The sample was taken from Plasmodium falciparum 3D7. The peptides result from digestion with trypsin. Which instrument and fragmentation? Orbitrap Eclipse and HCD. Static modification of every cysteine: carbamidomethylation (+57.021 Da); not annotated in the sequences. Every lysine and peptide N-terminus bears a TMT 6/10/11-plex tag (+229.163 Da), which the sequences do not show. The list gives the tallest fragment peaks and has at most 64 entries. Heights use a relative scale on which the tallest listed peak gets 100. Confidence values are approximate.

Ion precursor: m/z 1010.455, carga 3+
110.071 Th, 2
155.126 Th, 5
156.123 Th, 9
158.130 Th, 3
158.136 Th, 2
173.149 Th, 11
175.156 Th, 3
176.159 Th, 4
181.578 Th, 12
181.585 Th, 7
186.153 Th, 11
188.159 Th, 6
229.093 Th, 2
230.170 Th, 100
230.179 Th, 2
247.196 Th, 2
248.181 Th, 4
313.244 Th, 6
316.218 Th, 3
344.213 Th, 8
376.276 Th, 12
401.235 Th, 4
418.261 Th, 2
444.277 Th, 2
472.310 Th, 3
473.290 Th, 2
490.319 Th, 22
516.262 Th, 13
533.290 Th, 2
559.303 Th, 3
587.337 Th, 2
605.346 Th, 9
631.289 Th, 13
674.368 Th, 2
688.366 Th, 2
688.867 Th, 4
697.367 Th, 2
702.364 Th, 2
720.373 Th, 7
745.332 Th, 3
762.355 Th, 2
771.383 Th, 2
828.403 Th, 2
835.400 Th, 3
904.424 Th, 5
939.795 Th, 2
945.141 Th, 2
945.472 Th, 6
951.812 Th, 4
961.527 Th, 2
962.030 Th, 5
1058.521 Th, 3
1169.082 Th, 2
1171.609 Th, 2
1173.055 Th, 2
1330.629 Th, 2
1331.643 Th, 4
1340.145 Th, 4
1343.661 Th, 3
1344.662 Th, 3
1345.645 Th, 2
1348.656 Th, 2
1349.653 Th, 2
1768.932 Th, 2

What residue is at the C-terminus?
Lysine, symbol K.

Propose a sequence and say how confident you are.
- NGDDNKS(ph)GDDNKS(ph)DDDNK | 99%

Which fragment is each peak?
tag ion at 230.170; a1 at 316.218; b1 at 344.213; y1 at 376.276; b2 at 401.235; y2-H2O at 472.310; y2-NH3 at 473.290; y2 at 490.319; b3 at 516.262; y3-H2O at 587.337; y3 at 605.346; b4 at 631.289; y8-H3PO4++ at 688.366; y4-H2O at 702.364; y4 at 720.373; b5 at 745.332; y5 at 835.400; y6-H3PO4 at 904.424; b7-H3PO4 at 1171.609; b9-H3PO4 at 1343.661; b9-H3PO4 isotope at 1344.662

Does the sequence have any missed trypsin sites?
2, namely after K6 and K12.

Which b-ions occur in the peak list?
b1, b2, b3, b4 and b5.